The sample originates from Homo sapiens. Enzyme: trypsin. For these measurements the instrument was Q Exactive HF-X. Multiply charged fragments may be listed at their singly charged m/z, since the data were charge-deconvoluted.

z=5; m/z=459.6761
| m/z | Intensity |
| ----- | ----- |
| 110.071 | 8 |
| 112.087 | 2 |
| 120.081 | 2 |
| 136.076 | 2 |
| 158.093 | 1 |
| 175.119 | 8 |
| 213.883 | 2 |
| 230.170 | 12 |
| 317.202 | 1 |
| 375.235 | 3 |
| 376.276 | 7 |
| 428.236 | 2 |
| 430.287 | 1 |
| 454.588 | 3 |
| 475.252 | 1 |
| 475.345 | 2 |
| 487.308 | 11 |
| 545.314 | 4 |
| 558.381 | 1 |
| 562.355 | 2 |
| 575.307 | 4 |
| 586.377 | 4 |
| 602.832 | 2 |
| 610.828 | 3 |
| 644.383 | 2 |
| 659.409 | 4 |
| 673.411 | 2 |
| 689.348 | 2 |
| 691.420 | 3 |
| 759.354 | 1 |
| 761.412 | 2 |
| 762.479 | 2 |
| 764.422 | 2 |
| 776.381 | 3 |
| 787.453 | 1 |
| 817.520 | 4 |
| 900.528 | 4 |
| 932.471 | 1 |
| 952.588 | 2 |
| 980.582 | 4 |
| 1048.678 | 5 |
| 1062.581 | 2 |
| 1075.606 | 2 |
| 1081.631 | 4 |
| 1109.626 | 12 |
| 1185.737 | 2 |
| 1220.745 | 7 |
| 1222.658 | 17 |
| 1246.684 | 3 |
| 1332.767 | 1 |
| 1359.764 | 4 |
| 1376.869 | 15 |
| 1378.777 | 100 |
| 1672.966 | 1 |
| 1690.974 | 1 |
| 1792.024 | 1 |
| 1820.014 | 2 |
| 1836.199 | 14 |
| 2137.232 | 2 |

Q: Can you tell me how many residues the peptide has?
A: The peptide has 11 residues.

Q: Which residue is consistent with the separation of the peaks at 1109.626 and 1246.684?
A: The spacing of 137.058 matches histidine (H), whose residue mass is 137.059.

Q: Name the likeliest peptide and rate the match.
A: {"(+229.16)-TEK(+229.16)YEHK(+229.16)SEVK(+229.16)": "very high, 99%"}

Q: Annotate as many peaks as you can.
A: 230.170 (intact tag); 1109.626 (b5); 110.071 (Imm-H); 376.276 (y1); 1048.678 (y5); 1081.631 (a5); 586.377 (y3-H2O); 817.520 (b3); 980.582 (b4); 1246.684 (b6); 691.420 (y4); 475.345 (y2); 1185.737 (y6); 673.411 (y4-H2O); 136.076 (Imm-Y); 1820.014 (b9); 952.588 (a4); 1690.974 (b8); 1672.966 (b8-H2O); 1792.024 (a9)